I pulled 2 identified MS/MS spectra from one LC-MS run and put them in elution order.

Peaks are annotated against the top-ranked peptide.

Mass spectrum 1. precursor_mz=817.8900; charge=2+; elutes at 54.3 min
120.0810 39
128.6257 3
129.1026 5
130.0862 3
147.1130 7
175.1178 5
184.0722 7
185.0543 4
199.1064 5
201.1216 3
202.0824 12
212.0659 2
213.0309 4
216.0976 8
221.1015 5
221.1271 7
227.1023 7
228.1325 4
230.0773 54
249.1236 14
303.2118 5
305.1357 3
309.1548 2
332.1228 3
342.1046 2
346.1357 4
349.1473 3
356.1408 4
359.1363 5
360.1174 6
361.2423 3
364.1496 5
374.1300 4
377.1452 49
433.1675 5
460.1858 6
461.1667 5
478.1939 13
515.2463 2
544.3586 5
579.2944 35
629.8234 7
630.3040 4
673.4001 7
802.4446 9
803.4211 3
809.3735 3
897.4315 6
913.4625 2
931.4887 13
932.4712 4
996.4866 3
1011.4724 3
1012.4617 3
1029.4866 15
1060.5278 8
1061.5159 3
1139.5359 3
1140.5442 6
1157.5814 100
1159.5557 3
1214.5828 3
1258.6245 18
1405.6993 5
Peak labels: {"y1": 147.1130, "y2": 303.2118, "y4": 544.3586, "y5": 673.4001, "y6": 802.4446, "y7": 931.4887, "y8": 1060.5278, "y9": 1157.5814, "y9++": 579.2944, "y10": 1258.6245, "y10++": 629.8234, "y11": 1405.6993, "b2": 230.0773, "b3": 377.1452, "b4": 478.1939, "y1-H2O": 129.1026, "y1-NH3": 130.0862, "b2-H2O": 212.0659, "b3-H2O": 359.1363, "b3-NH3": 360.1174, "b4-H2O": 460.1858, "b4-NH3": 461.1667, "a2": 202.0824, "a3": 349.1473, "parent-NH3++": 809.3735, "int(TP)": 199.1064, "int(FT-CO)": 221.1271, "int(PE)": 227.1023, "int(FT)": 249.1236, "int(DFT)": 364.1496, "imm(F)": 120.0810}
ID: NDFTPEEEEQIRK (confident, 99%)

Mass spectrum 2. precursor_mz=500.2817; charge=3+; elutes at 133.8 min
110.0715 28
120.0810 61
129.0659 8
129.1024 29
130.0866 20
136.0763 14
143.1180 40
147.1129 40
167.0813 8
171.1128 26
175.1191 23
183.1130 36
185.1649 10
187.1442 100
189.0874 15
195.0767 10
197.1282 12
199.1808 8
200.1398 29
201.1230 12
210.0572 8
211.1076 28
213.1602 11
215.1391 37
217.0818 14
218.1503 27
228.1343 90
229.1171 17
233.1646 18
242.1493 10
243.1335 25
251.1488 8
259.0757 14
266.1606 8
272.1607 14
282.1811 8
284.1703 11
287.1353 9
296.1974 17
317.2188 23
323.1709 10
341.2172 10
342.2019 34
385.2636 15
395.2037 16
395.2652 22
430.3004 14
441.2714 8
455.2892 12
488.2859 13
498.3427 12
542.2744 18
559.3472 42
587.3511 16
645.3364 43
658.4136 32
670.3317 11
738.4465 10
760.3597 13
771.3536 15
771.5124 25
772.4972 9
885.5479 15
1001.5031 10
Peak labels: {"y1": 147.1129, "y2": 284.1703, "y5": 645.3364, "y5++": 323.1709, "y6": 760.3597, "y9": 1001.5031, "b2": 215.1391, "b3": 272.1607, "y1-H2O": 129.1024, "y1-NH3": 130.0866, "y2-H2O": 266.1606, "b2-H2O": 197.1282, "a2": 187.1442, "int(LGA)": 242.1493, "int(GILG)": 341.2172, "imm(H)": 110.0715, "imm(Y)": 136.0763}
ID: TLGILGAIDPYTHK (confident, 98%)

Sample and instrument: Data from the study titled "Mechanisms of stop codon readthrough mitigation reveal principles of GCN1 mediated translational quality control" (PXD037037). Species in the dataset: Caenorhabditis elegans and Homo sapiens. Enzymatic digestion was performed using trypsin. Fragmentation: HCD; instrument: Q Exactive HF.